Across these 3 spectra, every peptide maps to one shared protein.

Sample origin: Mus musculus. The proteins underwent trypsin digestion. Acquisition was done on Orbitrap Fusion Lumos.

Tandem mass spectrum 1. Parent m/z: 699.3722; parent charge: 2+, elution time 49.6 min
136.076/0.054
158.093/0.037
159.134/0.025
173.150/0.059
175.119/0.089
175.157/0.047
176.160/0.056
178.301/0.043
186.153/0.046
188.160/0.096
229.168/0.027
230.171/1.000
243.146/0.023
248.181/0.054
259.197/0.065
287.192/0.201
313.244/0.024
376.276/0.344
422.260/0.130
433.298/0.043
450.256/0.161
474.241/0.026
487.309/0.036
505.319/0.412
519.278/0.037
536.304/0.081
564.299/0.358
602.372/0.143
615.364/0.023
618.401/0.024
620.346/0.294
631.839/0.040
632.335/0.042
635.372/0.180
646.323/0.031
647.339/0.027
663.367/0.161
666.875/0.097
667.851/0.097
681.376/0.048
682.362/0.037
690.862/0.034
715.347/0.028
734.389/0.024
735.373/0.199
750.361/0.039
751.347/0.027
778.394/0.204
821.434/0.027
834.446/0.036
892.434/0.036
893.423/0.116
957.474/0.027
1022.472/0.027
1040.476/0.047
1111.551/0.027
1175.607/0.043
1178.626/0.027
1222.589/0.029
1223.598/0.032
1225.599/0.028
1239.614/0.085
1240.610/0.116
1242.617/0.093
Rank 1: [+229.1629]-GYNVN[+0.9840]DEK[+229.1629]
Confidence: 0.99
Alternatives: none close
Matched peaks: [(376.28, "y1"), (505.32, "y2"), (620.35, "y3"), (735.37, "y4"), (834.45, "y5"), (1111.55, "y7"), (287.19, "b1"), (450.26, "b2"), (564.30, "b3"), (663.37, "b4"), (778.39, "b5"), (893.42, "b6"), (1022.47, "b7"), (487.31, "y2-18"), (259.20, "a1"), (422.26, "a2"), (536.30, "a3"), (635.37, "a4"), (690.86, "p-17^2+"), (136.08, "Imm-Y"), (230.17, "cleaved tag")]

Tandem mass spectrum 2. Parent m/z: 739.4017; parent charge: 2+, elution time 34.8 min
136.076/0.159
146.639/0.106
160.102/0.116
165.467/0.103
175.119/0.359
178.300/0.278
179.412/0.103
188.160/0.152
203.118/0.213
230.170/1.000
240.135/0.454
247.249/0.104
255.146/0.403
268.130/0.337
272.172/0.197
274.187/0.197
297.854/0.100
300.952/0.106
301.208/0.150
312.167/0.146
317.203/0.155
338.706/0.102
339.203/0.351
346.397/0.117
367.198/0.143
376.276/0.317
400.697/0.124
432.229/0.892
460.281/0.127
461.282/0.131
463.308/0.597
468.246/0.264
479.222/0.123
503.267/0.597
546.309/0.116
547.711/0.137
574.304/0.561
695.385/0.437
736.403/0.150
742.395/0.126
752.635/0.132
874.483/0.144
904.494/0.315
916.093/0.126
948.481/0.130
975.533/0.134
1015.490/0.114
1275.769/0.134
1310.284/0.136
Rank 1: [+229.1629]-SDAAPAASDSK[+229.1629]
Confidence: 0.99
Alternatives: none close
Matched peaks: [(376.28, "y1"), (463.31, "y2"), (736.40, "y5"), (904.49, "y7"), (975.53, "y8"), (317.20, "b1"), (432.23, "b2"), (503.27, "b3"), (574.30, "b4"), (742.40, "b6"), (1015.49, "b9"), (546.31, "a4"), (240.14, "internal AAP"), (230.17, "cleaved tag")]

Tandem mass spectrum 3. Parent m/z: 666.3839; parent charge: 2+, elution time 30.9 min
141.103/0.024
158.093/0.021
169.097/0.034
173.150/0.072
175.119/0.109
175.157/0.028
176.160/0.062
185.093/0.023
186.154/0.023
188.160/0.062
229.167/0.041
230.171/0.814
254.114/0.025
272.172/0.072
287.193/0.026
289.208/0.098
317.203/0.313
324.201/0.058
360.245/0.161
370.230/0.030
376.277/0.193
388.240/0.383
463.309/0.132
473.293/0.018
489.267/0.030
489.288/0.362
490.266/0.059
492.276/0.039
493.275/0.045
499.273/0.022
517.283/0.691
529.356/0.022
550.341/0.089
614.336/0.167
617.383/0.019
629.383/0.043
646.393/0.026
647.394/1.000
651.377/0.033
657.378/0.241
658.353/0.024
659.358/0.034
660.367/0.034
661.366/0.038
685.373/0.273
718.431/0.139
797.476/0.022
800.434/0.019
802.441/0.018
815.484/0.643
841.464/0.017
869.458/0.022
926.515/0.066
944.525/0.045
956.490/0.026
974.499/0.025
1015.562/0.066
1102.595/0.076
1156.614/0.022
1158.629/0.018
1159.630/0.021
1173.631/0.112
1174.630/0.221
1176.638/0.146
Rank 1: [+229.1629]-SAEPAPSSK[+229.1629]
Confidence: 0.99
Alternatives: none close
Matched peaks: [(376.28, "y1"), (463.31, "y2"), (550.34, "y3"), (647.39, "y4"), (324.20, "y4^2+"), (718.43, "y5"), (815.48, "y6"), (944.53, "y7"), (1015.56, "y8"), (317.20, "b1"), (388.24, "b2"), (517.28, "b3"), (614.34, "b4"), (685.37, "b5"), (869.46, "b7"), (956.49, "b8"), (629.38, "y4-18"), (797.48, "y6-18"), (926.52, "y7-18"), (370.23, "b2-18"), (499.27, "b3-18"), (289.21, "a1"), (360.25, "a2"), (489.29, "a3"), (841.46, "a7"), (657.38, "p-18^2+"), (141.10, "internal PA-28"), (169.10, "internal PA"), (185.09, "internal PS"), (230.17, "cleaved tag")]

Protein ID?
Brain acid soluble protein 1 (Basp1, Q91XV3).

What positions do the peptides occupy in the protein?
GYNVNDEK (11-18), SDAAPAASDSK (160-170), SAEPAPSSK (173-181).

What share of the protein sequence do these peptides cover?
Residue count: 28 covered of 226 total (12%).